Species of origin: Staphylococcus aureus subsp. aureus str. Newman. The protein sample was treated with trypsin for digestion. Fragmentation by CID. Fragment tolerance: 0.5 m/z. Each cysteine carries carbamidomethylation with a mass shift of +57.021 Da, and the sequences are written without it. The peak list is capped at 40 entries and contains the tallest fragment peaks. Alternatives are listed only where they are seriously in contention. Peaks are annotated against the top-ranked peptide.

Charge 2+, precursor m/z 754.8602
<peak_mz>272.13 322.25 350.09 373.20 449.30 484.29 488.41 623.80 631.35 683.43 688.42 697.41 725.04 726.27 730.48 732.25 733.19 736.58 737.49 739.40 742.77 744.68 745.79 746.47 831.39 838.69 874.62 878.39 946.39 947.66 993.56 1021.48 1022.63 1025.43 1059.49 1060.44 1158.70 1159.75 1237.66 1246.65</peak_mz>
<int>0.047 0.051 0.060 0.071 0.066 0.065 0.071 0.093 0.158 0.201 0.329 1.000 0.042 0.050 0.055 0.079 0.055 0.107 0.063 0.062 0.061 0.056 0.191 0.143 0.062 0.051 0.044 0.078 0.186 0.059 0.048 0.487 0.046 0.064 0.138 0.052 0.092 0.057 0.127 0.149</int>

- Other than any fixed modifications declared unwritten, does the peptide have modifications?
  Modifications to report: none.

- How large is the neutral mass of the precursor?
  M = (m/z − 1.00728) × 2 = 1507.706 Da.

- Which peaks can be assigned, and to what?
  b11(2+) 697.41
b8 1021.48
b11-H2O(2+) 688.42
parent-H2O(2+) 745.79
b5 631.35
b10 1246.65
y10 1237.66
b10(2+) 623.80
y7 878.39
y4 488.41
y3-H2O 373.20
b4 484.29
y8 1025.43
a8 993.56
b2 272.13
b8+i 1022.63

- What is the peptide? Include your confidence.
  RDPDFDQFPKFP
Estimated confidence: almost certain